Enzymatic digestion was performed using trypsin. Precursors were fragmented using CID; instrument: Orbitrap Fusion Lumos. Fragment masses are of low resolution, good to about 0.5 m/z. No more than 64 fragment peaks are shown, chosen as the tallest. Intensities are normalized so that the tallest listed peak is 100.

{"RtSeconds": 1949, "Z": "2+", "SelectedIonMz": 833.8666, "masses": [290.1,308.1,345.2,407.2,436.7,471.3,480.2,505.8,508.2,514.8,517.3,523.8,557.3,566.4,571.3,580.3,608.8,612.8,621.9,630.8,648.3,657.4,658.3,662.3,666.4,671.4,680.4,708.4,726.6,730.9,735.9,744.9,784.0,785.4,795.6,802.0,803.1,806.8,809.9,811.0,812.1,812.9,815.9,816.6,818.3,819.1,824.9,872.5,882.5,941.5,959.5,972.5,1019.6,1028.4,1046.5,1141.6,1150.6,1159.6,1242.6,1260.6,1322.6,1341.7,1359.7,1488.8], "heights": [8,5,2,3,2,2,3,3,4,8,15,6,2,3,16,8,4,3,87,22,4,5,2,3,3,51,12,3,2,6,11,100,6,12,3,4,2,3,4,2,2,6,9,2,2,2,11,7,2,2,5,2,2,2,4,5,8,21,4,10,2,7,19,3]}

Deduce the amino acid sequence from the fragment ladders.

The precursor ion (m/z 833.8666, charge 2+) has a neutral mass of 1665.719 Da.

Start at 19.018 (water plus a proton) and follow the y series from the C-terminus:
y2 308.1: +289.1 = a mass that would fit C(+57.02) + E
y3 407.2: +99.1 = V
y4 508.2: +101.0 = T
y6 708.4: +200.2 = a mass that would fit A + E, or L/I + S, or T + V
y8 882.5: +174.1 = a gap consistent with S + S
y9 1019.6: +137.1 = H
y10 1150.6: +131.0 = M
y12 1322.6: +172.0 = a mass that would fit A + T, or D + G
Step from the last y ion to MH+: 344.1 = D with the terminal +229.16

b series | from N-terminus | start H+ (1.007):
b1 345.2: +344.2 = D with the terminal +229.16
b3 517.3: +172.1 = a mass that would fit A + T, or D + G
b4 648.3: +131.0 = M
b5 785.4: +137.1 = H
b6 872.5: +87.1 = S
b7 959.5: +87.0 = S
b8 1046.5: +87.0 = S
b9 1159.6: +113.1 = L/I
b10 1260.6: +101.0 = T
b11 1359.7: +99.1 = V
b12 1488.8: +129.1 = E
What is left from the last b ion to MH+ less water: 159.9 = C(+57.02)

Combined: (tmt)-D[172.1]MHSSSLTVEC(cam). These steps give only the mass of each gap. L = Leu or Ile.

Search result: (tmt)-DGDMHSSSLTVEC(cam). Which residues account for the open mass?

172.1 = GD (calculated 172.048)
The whole peptide comes to 1665.718 Da, against 1665.719 measured.

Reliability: firm, 99%
Annotation: 290.1 = y2-H2O, 308.1 = y2, 345.2 = b1, 407.2 = y3, 508.2 = y4, 517.3 = b3, 523.8 = b8 2+, 571.3 = b9-H2O 2+, 580.3 = b9 2+, 621.9 = b10-H2O 2+, 630.8 = b10 2+, 648.3 = b4, 671.4 = b11-H2O 2+, 680.4 = b11 2+, 708.4 = y6, 735.9 = b12-H2O 2+, 744.9 = b12 2+, 785.4 = b5, 824.9 = precursor-H2O 2+, 872.5 = b6, 882.5 = y8, 941.5 = b7-H2O, 959.5 = b7, 1019.6 = y9, 1028.4 = b8-H2O, 1046.5 = b8, 1141.6 = b9-H2O, 1150.6 = y10, 1159.6 = b9, 1242.6 = b10-H2O, 1260.6 = b10, 1322.6 = y12, 1341.7 = b11-H2O, 1359.7 = b11, 1488.8 = b12